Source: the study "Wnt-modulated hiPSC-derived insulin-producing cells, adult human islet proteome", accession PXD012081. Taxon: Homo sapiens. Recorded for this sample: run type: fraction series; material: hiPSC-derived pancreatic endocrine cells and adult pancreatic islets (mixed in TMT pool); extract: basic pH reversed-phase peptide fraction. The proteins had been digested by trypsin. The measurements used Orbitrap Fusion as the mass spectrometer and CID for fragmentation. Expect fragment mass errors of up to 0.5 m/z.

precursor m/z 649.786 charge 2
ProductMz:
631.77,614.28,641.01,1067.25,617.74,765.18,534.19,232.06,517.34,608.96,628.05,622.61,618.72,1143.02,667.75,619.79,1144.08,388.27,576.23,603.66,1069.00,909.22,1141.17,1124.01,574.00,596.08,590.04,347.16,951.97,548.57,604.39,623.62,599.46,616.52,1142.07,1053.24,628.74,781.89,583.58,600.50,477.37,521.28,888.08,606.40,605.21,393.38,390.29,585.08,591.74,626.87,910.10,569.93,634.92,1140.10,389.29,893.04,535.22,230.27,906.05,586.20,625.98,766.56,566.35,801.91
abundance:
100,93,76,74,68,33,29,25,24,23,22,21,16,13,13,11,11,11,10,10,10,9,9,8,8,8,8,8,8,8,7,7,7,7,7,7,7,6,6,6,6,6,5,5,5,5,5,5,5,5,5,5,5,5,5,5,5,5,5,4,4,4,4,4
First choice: [TMT6plex]-C[Carbamidomethyl]SVSC[Carbamidomethyl]EDGR (confidence 98%)
Elemental formula: C46[13C]4H84N15[15N]O20S2; Calculated mass: 1297.5594 Da; Matched intensity: 22%; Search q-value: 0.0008; Protein match: Proprotein convertase subtilisin/kexin type 5 (PCSK5, Q92824); Residues: 767-775; Measured neutral mass: 1297.557 Da; Order taken from the database: S2-V3, S4-E6, G8-R9
Annotation:
232.06	y2
347.16	y3
576.23	b3
641.01	prec-H2O²⁺
909.22	y8
910.10	y8 isotope
1067.25	b7